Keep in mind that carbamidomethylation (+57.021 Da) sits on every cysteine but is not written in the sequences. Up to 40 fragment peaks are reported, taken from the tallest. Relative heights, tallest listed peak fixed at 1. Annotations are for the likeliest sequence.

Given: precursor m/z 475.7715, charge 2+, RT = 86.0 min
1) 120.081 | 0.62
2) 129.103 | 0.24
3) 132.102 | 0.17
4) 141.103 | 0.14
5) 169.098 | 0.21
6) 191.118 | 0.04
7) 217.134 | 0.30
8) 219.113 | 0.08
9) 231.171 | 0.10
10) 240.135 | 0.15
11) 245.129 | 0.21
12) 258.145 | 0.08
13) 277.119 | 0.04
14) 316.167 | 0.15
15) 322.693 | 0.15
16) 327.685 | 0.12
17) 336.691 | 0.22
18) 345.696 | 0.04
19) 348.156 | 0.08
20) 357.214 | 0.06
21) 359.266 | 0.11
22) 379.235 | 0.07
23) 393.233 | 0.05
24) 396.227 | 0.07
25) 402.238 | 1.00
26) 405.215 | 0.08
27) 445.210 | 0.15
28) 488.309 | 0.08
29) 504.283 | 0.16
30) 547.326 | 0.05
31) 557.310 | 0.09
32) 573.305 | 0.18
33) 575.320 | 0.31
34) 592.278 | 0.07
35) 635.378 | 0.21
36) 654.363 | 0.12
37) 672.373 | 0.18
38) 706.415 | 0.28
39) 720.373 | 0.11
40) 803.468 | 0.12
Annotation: 120.081 -> immonium F | 132.102 -> y1 | 141.103 -> internal PA-CO | 169.098 -> internal PA | 191.118 -> internal AF-CO | 217.134 -> a2 | 219.113 -> internal AF | 231.171 -> y2 | 240.135 -> internal EK-H2O | 245.129 -> b2 | 258.145 -> internal EK | 277.119 -> internal FE | 316.167 -> b3 | 348.156 -> internal AFE | 357.214 -> internal EKV | 359.266 -> y3 | 393.233 -> y7-H2O 2+ | 402.238 -> y7 2+ | 405.215 -> internal FEK | 445.210 -> internal PAFE | 488.309 -> y4 | 504.283 -> internal FEKV | 573.305 -> internal PAFEK | 592.278 -> b5 | 635.378 -> y5 | 672.373 -> internal PAFEKV | 706.415 -> y6 | 720.373 -> b6 | 803.468 -> y7
Candidates, best first:
* FPAFEKVL | confident, 99%
Theoretical neutral mass: 949.5273 Da; Error: +1.2 ppm; Bond coverage: 7 of 7; Measured neutral mass: 949.528 Da

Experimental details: Sample from Homo sapiens. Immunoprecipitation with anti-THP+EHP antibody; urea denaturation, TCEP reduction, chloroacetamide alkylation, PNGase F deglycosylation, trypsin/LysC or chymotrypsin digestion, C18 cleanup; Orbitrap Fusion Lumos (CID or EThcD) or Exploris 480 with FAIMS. The sample: method: Orbitrap Fusion Lumos, chymotrypsin digest, EThcD. Digestion protease: chymotrypsin. Fragmentation = HCD.